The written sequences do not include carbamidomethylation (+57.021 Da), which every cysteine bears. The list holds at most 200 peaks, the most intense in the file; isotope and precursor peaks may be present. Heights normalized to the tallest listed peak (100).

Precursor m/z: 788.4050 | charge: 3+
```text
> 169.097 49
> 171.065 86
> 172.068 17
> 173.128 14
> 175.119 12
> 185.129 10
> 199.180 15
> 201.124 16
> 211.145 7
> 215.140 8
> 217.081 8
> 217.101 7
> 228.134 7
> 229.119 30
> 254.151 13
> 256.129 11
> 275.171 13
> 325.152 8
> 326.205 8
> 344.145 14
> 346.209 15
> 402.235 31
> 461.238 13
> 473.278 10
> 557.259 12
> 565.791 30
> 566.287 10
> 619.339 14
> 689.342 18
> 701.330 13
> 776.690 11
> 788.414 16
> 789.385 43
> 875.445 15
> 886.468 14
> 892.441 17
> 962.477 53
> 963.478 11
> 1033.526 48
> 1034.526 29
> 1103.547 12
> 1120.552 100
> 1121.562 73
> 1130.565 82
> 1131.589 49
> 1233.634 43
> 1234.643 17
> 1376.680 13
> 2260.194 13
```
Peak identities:
169.097  int PA
173.128  int SL-CO
201.124  int SL
211.145  int IP
229.119  int LD
256.129  int PAS
275.171  y2
344.145  int DID
346.209  y3
461.238  y4
557.259  int PASSVD
565.791  y11^2
619.339  b5
689.342  y6
875.445  y8
892.441  b8
962.477  y9
963.478  y9 iso1
1033.526  y10
1034.526  y10 iso1
1120.552  b10
1121.562  b10 iso1
1130.565  y11
1233.634  b11
1234.643  b11 iso1
Sequence: KIETFEGSLDIPASSVDIDAQK, very high, 99%
PTMs: none
Elemental formula: C103H167N25O38
Matched intensity: 63%
Bond coverage: 11 of 21
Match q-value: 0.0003
Measured neutral mass: 2362.193 Da
Order not shown by the fragments: K1-F5, E6-S8, L9-D10, S15-V16, D17-I18, Q21-K22

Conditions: Recorded for this sample: organism: Thalassiosira pseudonana; strain: CCMP1335; material: whole cells; treatment: cobalt added (no zinc); time: log phase; medium: EDTA-buffered trace metal seawater medium. Proteolysis was carried out with trypsin. The spectra were recorded on Q Exactive.